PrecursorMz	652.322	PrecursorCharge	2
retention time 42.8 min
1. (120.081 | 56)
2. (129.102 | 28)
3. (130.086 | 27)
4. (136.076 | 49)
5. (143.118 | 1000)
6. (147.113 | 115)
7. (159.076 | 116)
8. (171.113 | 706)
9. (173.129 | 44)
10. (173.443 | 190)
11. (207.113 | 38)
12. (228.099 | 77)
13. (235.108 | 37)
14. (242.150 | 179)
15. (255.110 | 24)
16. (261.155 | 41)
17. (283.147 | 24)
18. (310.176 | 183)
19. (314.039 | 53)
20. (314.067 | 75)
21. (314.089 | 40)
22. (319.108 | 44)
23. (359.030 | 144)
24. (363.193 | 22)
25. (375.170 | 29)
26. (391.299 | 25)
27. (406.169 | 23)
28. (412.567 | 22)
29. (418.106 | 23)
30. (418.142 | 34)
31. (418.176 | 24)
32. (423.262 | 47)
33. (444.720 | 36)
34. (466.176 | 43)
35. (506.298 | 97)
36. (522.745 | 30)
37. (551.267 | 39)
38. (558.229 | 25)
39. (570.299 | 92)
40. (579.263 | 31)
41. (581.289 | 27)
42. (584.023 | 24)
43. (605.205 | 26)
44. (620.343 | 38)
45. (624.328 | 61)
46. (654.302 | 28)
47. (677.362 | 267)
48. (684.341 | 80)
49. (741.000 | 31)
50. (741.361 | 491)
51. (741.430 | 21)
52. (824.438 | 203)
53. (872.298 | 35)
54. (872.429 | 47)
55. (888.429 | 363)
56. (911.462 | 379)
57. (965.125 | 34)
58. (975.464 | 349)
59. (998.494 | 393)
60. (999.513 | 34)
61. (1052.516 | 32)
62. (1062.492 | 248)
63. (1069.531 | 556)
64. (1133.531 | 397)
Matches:
* AVASSFGNM(ox)IYK, probability 0.99
Mods: oxidation on M9
Formula: C58H90N14O18S
Calculated monoisotopic mass: 1302.6278 Da
Bond coverage: 10 of 11
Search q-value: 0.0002
Measured neutral mass: 1302.629 Da
Order not fixed by the main ion series: A1-V2
Interpreted peaks:
120.081 imm. F
129.102 y1-H2O
130.086 y1-NH3
136.076 imm. Y
143.118 a2
147.113 y1
159.076 AS internal
171.113 b2
207.113 SF-CO internal
235.108 SF internal
242.150 b3
310.176 y2
319.108 GNM(ox) internal
375.170 NM(ox)I internal
423.262 y3
444.720 y7++
466.176 FGNM(ox) internal
506.298 y4-CH4SO
522.745 y9-H2O++
570.299 y4
620.343 y5-CH4SO
677.362 y6-CH4SO
684.341 y5
741.361 y6
824.438 y7-CH4SO
888.429 y7
911.462 y8-CH4SO
975.464 y8
998.494 y9-CH4SO
1062.492 y9
1069.531 y10-CH4SO
1133.531 y10

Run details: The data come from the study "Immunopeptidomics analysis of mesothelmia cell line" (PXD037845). Derived from Homo sapiens. Protease: none. Which instrument? Orbitrap Fusion.